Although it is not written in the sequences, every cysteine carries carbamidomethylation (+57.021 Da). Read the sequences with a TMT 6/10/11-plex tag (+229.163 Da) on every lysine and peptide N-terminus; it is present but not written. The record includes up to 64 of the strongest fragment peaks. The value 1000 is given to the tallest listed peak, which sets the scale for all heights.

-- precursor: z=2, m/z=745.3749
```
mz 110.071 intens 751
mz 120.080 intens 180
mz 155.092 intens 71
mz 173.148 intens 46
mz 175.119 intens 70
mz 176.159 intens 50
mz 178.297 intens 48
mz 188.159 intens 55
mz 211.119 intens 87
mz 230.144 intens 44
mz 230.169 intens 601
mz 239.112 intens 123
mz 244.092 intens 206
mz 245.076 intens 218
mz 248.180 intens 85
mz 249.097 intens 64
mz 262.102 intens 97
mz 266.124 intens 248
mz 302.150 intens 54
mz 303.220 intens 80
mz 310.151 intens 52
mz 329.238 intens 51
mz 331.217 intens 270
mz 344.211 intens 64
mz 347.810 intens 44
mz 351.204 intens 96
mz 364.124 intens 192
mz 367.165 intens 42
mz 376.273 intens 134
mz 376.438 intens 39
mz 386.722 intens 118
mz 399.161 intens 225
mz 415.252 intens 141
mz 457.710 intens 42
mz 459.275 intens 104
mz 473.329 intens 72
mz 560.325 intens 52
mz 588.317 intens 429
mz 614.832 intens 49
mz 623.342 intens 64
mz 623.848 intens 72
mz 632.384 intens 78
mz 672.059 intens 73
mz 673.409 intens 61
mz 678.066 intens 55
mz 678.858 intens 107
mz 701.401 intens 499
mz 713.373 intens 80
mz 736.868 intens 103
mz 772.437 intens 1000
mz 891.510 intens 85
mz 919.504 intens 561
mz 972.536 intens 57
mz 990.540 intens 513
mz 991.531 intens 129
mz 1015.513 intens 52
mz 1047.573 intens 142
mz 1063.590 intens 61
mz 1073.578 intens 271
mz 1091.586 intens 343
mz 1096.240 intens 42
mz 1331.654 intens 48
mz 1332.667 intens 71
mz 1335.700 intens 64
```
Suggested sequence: TQELAFATHQD (0.99)
Modifications: only the fixed ones
Chemical formula: C62[13C]4H101N16[15N]O22
Monoisotopic mass: 1488.7412 Da
Mass error: -4.0 ppm
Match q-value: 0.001
Observed mass: 1488.735 Da
Residues whose order the peaks leave open: none
What each peak is: 262.102 (y2); 399.161 (y3); 331.217 (b1); 459.275 (b2); 588.317 (b3); 701.401 (b4); 772.437 (b5); 919.504 (b6); 990.540 (b7); 1091.586 (b8); 614.832 (b9 2+); 678.858 (b10 2+); 244.092 (y2-H2O); 245.076 (y2-NH3); 972.536 (b7-H2O); 1073.578 (b8-H2O); 303.220 (a1); 560.325 (a3); 673.409 (a4); 891.510 (a6); 1063.590 (a8); 736.868 (precursor-NH3 2+); 211.119 (int. TH-CO); 239.112 (int. TH); 266.124 (int. HQ); 310.151 (int. ATH); 110.071 (H immonium); 120.080 (F immonium); 230.169 (intact tag)

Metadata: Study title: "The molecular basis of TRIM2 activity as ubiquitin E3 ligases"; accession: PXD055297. Species in the dataset: Homo sapiens and Mus musculus. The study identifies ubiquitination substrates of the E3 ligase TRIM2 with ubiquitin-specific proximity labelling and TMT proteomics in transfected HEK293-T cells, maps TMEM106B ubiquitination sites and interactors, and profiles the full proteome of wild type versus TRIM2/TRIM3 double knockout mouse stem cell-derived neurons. Conditions of this sample: method: TMT isobaric labelling, high pH reversed-phase fractionation, nanoLC-MS/MS DDA; fraction: fraction 10. Proteolytic enzyme: trypsin. Fragmentation: HCD.